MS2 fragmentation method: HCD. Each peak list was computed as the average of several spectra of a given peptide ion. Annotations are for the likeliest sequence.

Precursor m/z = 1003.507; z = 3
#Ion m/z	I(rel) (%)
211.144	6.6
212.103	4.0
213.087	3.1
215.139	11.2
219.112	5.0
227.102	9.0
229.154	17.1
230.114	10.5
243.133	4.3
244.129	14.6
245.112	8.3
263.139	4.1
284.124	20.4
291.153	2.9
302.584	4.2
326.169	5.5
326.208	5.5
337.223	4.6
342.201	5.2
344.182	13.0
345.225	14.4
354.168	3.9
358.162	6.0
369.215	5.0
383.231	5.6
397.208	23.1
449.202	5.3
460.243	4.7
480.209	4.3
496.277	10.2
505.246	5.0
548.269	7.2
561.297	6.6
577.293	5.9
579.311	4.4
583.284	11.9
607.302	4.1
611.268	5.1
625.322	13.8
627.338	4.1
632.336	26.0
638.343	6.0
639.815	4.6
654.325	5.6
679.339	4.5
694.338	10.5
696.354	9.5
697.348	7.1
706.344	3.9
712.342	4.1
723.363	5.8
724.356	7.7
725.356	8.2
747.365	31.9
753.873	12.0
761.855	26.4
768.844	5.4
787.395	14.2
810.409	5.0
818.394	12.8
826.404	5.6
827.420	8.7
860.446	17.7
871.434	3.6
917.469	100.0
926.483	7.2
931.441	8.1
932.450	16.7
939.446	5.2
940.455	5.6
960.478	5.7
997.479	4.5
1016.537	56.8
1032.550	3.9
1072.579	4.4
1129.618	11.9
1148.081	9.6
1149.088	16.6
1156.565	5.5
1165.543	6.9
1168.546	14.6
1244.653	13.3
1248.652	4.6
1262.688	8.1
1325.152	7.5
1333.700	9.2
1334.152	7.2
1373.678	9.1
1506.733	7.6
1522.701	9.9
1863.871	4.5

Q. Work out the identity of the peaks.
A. 345.225 -> y3, 460.243 -> y4, 561.297 -> y5, 632.336 -> y6, 747.365 -> y7, 860.446 -> y8, 917.469 -> y9, 1016.537 -> y10, 1129.618 -> y11, 1244.653 -> y12, 1373.678 -> y13, 1334.152 -> y25^2, 342.201 -> b3, 696.354 -> b7, 1248.652 -> b12, 1506.733 -> b14, 753.873 -> b14^2, 940.455 -> b17^2, 1148.081 -> y21-H2O^2, 1325.152 -> y25-H2O^2, 931.441 -> b17-H2O^2, 997.479 -> p-H2O^3, 211.144 -> int LP, 213.087 -> int DP, 227.102 -> int PE, 284.124 -> int ADP, 326.169 -> int DLP, 358.162 -> int EDI, 397.208 -> int DLPA, 697.348 -> b7 M+1

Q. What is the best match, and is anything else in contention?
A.
1. IDLPAADPERVAEEI(ox)EDIVGIDATDAVR (high, 99%)